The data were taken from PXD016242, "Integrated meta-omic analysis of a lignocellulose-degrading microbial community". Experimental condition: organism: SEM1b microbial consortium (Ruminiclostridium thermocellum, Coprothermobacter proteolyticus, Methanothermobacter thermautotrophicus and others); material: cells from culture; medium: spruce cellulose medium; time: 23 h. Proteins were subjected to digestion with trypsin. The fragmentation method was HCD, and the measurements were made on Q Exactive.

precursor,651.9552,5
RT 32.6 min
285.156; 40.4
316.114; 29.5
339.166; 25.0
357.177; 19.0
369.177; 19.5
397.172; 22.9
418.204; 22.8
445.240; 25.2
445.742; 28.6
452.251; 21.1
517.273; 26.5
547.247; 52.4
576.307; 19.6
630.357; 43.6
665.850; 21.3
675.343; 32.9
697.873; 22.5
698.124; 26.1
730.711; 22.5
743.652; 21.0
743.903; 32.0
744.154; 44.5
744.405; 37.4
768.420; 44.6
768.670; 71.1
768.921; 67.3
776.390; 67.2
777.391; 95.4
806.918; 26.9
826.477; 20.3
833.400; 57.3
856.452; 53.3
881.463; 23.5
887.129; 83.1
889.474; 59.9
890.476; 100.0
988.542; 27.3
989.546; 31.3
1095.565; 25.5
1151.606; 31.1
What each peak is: 418.204 is y4 | 547.247 is y5 +E | 675.343 is y6 +K | 776.390 is y7 +T | 889.474 is y8 +L | 445.240 is y8++ | 988.542 is y9 +V | 1151.606 is y10 +Y | 576.307 is y10++ | 1095.565 is y19++ | 730.711 is y19+++ | 887.129 is y24+++ | 285.156 is b3 +GQV | 452.251 is b5-NH3 | 445.742 is y8++ M+1
Match: GQVLAKPGTITPHTKFEAEVYVLTKEEGGR
Confidence: fairly confident
Modified residues: none | Formula: C146H235N39O45 | Precursor mass error: +3.0 ppm | Intensity explained: 36% | Bond coverage: 10 of 29 | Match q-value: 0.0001 | Protein match: Elongation factor Tu (tuf, A0A1H3D2Z4) | Protein positions: 293-322 | Measured neutral mass: 3254.740 Da
Looks chimeric with: EGEVLM[+15.9949]LENVR/2 at m/z 652.83, with 316.114 is b3 | 517.273 is y4 | 630.357 is y5 | 777.391 is y6 | 890.476 is y7 | 989.546 is y8